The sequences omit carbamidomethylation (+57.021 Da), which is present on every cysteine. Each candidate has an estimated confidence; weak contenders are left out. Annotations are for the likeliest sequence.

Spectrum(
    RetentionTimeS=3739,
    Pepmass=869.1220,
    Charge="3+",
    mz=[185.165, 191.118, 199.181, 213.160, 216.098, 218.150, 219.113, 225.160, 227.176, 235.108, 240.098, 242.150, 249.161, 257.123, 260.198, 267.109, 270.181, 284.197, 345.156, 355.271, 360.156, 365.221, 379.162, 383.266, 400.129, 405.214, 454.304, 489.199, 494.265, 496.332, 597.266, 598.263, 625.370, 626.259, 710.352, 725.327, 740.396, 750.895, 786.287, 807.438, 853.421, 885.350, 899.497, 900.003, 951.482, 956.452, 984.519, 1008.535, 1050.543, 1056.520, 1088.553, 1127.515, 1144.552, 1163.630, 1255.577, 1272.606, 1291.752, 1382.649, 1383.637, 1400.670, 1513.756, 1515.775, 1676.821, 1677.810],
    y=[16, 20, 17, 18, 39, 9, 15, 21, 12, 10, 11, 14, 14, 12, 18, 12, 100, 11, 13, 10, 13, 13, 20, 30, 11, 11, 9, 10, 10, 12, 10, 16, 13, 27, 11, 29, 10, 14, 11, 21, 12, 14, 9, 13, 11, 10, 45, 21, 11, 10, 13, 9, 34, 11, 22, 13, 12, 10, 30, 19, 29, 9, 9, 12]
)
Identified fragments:
260.198	y2 +KL
625.370	y5 +EHV
740.396	y6 +D
984.519	y8 +PF
1144.552	y9 +C
1272.606	y10 +Q
1400.670	y11 +Q
1513.756	y12 +L
1676.821	y13 +Y
270.181	b3 +GLV
383.266	b4 +L
1127.515	y9-NH3
1255.577	y10-NH3
1382.649	y11-H2O
1383.637	y11-NH3
355.271	a4
360.156	PFD internal
379.162	SQY internal
405.214	QYL internal
489.199	PFDE internal
626.259	PFDEH internal
725.327	PFDEHV internal
1677.810	y13 13C
Top candidate: GLVLIAFSQYLQQCPFDEHVKL 99%
Modified residues: only the fixed ones; Monoisotopic mass: 2604.3410 Da; Share of listed intensity explained: 48%; Backbone bonds with an ion: 11 of 21; Observed mass: 2604.344 Da; Peptide ends: one end was not made by the enzyme; Stretches of unproven order: G1-V3, I5-Q9, P15-F16, E18-V20, K21-L22

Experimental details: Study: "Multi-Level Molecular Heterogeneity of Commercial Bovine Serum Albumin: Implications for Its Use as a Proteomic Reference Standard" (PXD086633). Sample species: Bos taurus. Sample conditions: material: commercial serum albumin preparation; commercial source: VWR; extract: reduced, carbamidomethylated, trypsin digest. Enzymatic digestion was performed using trypsin. Which instrument and fragmentation? Q Exactive and HCD.